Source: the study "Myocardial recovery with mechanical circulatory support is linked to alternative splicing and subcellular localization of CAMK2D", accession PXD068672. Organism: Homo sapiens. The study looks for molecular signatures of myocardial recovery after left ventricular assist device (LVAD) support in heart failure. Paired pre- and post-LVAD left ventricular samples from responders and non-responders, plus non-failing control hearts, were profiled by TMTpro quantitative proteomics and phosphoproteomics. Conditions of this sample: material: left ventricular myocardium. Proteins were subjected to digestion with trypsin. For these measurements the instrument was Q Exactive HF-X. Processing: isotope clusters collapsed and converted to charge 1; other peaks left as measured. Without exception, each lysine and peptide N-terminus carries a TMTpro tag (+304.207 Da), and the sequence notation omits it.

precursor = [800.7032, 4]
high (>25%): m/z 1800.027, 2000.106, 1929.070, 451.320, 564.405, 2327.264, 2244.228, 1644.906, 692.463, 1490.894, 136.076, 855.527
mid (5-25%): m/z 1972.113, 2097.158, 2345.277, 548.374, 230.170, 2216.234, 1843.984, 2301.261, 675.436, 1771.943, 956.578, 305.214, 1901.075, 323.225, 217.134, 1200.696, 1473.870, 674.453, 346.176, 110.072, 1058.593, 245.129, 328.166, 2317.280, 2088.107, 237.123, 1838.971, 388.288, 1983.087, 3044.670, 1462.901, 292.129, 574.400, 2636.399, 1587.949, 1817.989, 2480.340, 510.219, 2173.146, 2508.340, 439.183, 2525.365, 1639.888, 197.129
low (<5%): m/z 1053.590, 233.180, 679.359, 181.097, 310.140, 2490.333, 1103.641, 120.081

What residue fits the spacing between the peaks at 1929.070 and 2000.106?
Subtraction gives 71.036, which matches the residue mass of alanine (A) (71.037).

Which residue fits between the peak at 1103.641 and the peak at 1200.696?
The observed gap, 97.055, agrees with the residue mass of proline (P), 97.053.

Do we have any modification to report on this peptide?
No, there is none to report.

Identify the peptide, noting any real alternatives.
LRPGSGGEKPPDEAPFTYQLK, probability 0.99

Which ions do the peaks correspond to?
451.320 is y1 | 564.405 is y2 | 692.463 is y3 | 855.527 is y4 | 956.578 is y5 | 1103.641 is y6 | 1200.696 is y7 | 574.400 is b2 | 1058.593 is b8 | 1490.894 is b9 | 1587.949 is b10 | 1800.027 is b12 | 1929.070 is b13 | 2000.106 is b14 | 2097.158 is b15 | 2244.228 is b16 | 2345.277 is b17 | 2508.340 is b18 | 2636.399 is b19 | 674.453 is y3-H2O | 675.436 is y3-NH3 | 1473.870 is b9-NH3 | 1983.087 is b14-NH3 | 2327.264 is b17-H2O | 2490.333 is b18-H2O | 1462.901 is a9 | 1901.075 is a13 | 1972.113 is a14 | 2216.234 is a16 | 2317.280 is a17 | 2480.340 is a18 | 217.134 is internal-PF-CO | 245.129 is internal-PF | 292.129 is internal-YQ | 310.140 is internal-PPD | 328.166 is internal-PFT-H2O | 346.176 is internal-PFT | 439.183 is internal-PPDE | 510.219 is internal-PPDEA | 120.081 is Imm-F | 136.076 is Imm-Y | 305.214 is intact tag

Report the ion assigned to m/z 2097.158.
m/z 2097.158 corresponds to b15, i.e. the first 15 residues (LRPGSGGEKPPDEAP), charge 1+.

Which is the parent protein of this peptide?
Titin (TTN, Q8WZ42), residues 12018 to 12038.

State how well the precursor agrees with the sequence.
The m/z should be 800.7037 in theory, so the error is -0.7 ppm.